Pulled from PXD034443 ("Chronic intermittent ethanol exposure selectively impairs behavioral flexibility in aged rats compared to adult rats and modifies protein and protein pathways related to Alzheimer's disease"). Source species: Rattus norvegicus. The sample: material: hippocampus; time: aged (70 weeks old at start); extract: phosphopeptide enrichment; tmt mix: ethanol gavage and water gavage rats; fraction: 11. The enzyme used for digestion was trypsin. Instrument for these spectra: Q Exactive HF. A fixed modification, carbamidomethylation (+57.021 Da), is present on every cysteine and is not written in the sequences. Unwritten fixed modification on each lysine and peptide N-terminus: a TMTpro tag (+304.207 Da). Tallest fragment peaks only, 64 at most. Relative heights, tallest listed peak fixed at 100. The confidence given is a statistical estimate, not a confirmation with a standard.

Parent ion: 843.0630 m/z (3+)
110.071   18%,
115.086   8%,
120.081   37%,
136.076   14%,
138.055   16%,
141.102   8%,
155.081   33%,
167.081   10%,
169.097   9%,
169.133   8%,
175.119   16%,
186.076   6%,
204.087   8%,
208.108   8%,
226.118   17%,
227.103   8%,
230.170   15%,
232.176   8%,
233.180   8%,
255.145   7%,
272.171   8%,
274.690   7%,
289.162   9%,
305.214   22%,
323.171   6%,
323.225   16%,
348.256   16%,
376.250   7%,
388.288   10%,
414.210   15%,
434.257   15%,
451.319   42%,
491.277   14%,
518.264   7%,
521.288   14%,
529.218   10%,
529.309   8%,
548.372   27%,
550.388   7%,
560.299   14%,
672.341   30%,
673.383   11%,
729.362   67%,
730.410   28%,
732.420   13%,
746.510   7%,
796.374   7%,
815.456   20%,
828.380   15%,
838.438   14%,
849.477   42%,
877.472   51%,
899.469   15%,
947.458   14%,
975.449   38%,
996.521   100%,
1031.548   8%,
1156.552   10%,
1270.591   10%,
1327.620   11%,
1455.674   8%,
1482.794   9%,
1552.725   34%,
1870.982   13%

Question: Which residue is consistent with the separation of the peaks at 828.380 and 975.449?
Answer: Measured gap 147.069 versus residue mass 147.068: a match to phenylalanine (F).

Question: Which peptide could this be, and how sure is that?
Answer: ADS(ph)LGFPGAGGGCPGLGPGSAAGGR
Certainty: 0.99
Lower-ranked matches: none found

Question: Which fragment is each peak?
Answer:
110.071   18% ?,
115.086   8% ?,
120.081   37% F immonium,
136.076   14% ?,
138.055   16% ?,
141.102   8% ?,
155.081   33% PG internal,
167.081   10% ?,
169.097   9% ?,
169.133   8% ?,
175.119   16% y1+,
186.076   6% ?,
204.087   8% ?,
208.108   8% ?,
226.118   17% PGA internal,
227.103   8% ?,
230.170   15% ?,
232.176   8% ?,
233.180   8% ?,
255.145   7% ?,
272.171   8% ?,
274.690   7% ?,
289.162   9% y3+,
305.214   22% intact tag,
323.171   6% ?,
323.225   16% ?,
348.256   16% a1+,
376.250   7% b1+,
388.288   10% ?,
414.210   15% y5-NH3+,
434.257   15% ?,
451.319   42% ?,
491.277   14% b2+,
518.264   7% y6+,
521.288   14% ?,
529.218   10% ?,
529.309   8% ?,
548.372   27% ?,
550.388   7% ?,
560.299   14% b3-H3PO4+,
672.341   30% y8+,
673.383   11% b4-H3PO4+,
729.362   67% y9+,
730.410   28% b5-H3PO4+,
732.420   13% ?,
746.510   7% ?,
796.374   7% ?,
815.456   20% ?,
828.380   15% b5+,
838.438   14% ?,
849.477   42% ?,
877.472   51% b6-H3PO4+,
899.469   15% y11+,
947.458   14% a6+,
975.449   38% b6+,
996.521   100% y12+,
1031.548   8% b8-H3PO4+,
1156.552   10% y13+,
1270.591   10% y15+,
1327.620   11% y16+,
1455.674   8% y18+,
1482.794   9% ?,
1552.725   34% y19+,
1870.982   13% ?

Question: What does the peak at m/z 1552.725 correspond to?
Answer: The peak at m/z 1552.725 is y19+: the last 19 residues (PGAGGGCPGLGPGSAAGGR), charge 1+.

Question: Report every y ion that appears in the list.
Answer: y1, y3, y6, y8, y9, y11, y12, y13, y15, y16, y18 and y19.

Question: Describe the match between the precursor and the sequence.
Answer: The mass error is +1.0 ppm, as the calculated m/z is 843.0622.